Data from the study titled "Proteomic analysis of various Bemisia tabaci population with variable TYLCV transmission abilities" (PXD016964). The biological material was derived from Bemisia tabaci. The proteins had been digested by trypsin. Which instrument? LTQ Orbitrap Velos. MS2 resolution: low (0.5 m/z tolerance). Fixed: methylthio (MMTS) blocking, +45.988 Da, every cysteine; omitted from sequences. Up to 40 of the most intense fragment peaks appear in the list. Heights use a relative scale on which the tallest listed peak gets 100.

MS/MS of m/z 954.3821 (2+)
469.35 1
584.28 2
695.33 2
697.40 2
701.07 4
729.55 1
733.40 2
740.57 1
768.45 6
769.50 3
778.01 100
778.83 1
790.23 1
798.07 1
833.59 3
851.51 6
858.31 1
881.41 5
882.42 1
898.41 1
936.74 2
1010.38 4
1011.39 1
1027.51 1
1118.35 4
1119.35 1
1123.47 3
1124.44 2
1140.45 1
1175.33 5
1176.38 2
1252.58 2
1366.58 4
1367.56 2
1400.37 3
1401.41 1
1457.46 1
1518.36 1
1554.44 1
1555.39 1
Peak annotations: y10 (1118.35), y11 +G (1175.33), y13 +PQ (1400.37), y13++ (701.07), y15++ +PG (778.01), y16++ +F (851.51), y10 M+1 (1119.35), y11 M+1 (1176.38)
Likeliest peptide: CGFPGPQGPYYCGVGADK
Match probability: 99%
Backbone bonds with an ion: 5 of 17
Observed mass: 1906.750 Da